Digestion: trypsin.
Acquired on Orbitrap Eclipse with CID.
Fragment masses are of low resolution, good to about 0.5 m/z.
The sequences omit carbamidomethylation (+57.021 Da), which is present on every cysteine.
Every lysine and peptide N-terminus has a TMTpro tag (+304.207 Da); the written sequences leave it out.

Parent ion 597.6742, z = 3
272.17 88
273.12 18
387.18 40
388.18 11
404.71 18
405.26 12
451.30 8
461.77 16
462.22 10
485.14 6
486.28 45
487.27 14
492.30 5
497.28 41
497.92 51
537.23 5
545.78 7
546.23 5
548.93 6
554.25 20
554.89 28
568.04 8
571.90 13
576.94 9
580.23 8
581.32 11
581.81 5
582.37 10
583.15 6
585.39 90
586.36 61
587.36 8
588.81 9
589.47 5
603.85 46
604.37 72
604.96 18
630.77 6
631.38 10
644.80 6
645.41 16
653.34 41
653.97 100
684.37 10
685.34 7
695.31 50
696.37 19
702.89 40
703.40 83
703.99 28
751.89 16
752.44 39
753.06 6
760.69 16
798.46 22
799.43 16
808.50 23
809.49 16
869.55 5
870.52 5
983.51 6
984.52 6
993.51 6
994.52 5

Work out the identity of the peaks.
272.17	y2
387.18	y3
388.18	y3 isotope
486.28	y4
487.27	y4 isotope
492.30	y9^2
497.28	b7^2
548.93	y10^2
554.25	b8^2 or a3
585.39	y5
603.85	b9^2
653.34	b10^2
684.37	y6
695.31	b4
696.37	b4 isotope
703.40	b11^2
760.69	b12^2
798.46	y7
808.50	b5
869.55	y8
983.51	y9
993.51	b7

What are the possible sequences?
GGYILNANVVVDPR
Estimated confidence: 99%